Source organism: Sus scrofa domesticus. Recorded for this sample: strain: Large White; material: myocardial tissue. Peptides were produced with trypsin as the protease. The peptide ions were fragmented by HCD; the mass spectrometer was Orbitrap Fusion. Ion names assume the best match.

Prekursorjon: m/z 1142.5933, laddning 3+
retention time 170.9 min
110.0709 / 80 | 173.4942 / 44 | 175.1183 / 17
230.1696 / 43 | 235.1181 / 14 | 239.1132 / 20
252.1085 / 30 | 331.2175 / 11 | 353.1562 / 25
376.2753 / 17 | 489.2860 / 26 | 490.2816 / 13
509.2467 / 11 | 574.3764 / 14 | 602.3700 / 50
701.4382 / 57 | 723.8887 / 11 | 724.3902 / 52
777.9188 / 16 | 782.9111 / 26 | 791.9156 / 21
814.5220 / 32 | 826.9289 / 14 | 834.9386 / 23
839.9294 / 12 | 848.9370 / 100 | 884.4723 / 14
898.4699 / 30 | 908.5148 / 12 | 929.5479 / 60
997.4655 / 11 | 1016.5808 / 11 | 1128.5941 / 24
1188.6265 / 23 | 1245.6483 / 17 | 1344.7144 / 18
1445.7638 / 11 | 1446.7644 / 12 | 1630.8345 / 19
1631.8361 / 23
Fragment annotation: 175.1183 [y1]; 490.2816 [y4]; 724.3902 [y6]; 908.5148 [y8]; 1128.5941 [y10]; 1630.8345 [y14]; 331.2175 [b1]; 489.2860 [b3]; 602.3700 [b4]; 701.4382 [b5]; 814.5220 [b6]; 929.5479 [b7]; 1016.5808 [b8]; 1188.6265 [b10]; 1245.6483 [b11]; 1344.7144 [b12]; 1445.7638 [b13]; 791.9156 [b14++]; 848.9370 [b15++]; 898.4699 [b16++]; 782.9111 [b14-H2O++]; 839.9294 [b15-H2O++]; 574.3764 [a4]; 235.1181 [internal PH]; 239.1132 [internal TH]; 252.1085 [internal HN]; 353.1562 [internal THN]; 110.0709 [Imm-H]; 230.1696 [intact tag]; 1446.7644 [b13 13C]; 1631.8361 [y14 13C]
Candidate: (tmt)-TTGIVLDSGDGVTHNVPIYEGYALPHAIMR
Match probability: 99%
Mods: a TMT 6/10/11-plex tag on the N-terminus | Elemental formula: C150[13C]4H242N39[15N]O46S | Calculated monoisotopic mass: 3424.7652 Da | Matched intensity: 85% | Bonds covered: 19 of 29 | Measured neutral mass: 3424.758 Da | Order taken from the database: T2-G3, G9-D10, P17-E20, G21-Y22, A23-L24, P25-H26, A27-M29